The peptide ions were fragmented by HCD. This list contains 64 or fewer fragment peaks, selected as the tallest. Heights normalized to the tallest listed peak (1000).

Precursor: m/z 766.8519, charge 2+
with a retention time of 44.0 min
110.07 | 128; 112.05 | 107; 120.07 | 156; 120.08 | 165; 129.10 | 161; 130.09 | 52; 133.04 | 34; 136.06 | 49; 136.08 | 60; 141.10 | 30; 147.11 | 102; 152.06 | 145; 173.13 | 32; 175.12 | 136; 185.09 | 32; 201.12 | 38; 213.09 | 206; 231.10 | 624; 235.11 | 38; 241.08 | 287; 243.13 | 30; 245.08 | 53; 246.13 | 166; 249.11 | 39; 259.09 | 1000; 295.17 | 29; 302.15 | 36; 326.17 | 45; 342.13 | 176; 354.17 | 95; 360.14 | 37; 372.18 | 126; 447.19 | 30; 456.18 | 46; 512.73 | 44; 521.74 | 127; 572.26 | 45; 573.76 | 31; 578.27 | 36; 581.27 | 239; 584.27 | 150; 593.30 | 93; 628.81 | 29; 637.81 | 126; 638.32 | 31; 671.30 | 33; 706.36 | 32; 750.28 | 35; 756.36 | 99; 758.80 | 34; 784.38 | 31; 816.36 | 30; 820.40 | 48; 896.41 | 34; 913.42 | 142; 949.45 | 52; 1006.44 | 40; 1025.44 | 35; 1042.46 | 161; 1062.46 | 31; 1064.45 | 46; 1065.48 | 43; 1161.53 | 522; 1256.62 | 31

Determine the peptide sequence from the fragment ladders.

Neutral mass 1531.689 Da (precursor m/z 766.8519, 2+).

y series from the C-terminal end, starting value H2O + H+ (19.018):
y1 120.07: +101.05 = T
y2 249.11: +129.04 = E
y(n) 578.27: +329.16 = a gap, not read here
y(n) 706.36: +128.09 = K
y(n) 820.40: +114.04 = N
y(n) 949.45: +129.05 = E
y(n) 1161.53: +212.08 = maybe D + P; order not shown
End of the y ladder to MH+: 371.17 = a gap, not read here

b ions, from the N-terminus, starting at a proton (1.007):
b2 259.09: +258.08 = a gap consistent with E + E
b3 372.18: +113.09 = L/I
b5 584.27: +212.09 = maybe D + P; order not shown

Together the steps give [258.08 Da]L[212.09 Da]ENK[329.16 Da]ET, with each open stretch written as its mass. I and L are not distinguished.

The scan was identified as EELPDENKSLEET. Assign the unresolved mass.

EE weighs 258.085, for the gap of 258.08.
PD weighs 212.080, for the gap of 212.09.
SLE weighs 329.159, for the gap of 329.16.
Peptide mass: 1531.689 Da (calculated).

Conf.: 99%
Peak assignments: 120.07: y1, 173.13: internal SL-CO, 185.09: internal PD-CO, 201.12: internal SL, 213.09: internal PD, 231.10: a2, 241.08: b2-H2O, 243.13: internal EL, 245.08: internal DE, 249.11: y2, 259.09: b2, 326.17: internal LPD, 342.13: internal PDE, 354.17: b3-H2O, 360.14: y3-H2O, 372.18: b3, 456.18: internal PDEN, 512.73: b9-H2O++, 521.74: b9++, 572.26: y10-H2O++, 578.27: y5, 581.27: y10++, 584.27: b5, 628.81: y11-H2O++, 637.81: y11++, 671.30: internal PDENKS, 706.36: y6, 820.40: y7, 949.45: y8, 1025.44: b9-NH3, 1042.46: b9, 1161.53: y10, 1256.62: y11-H2O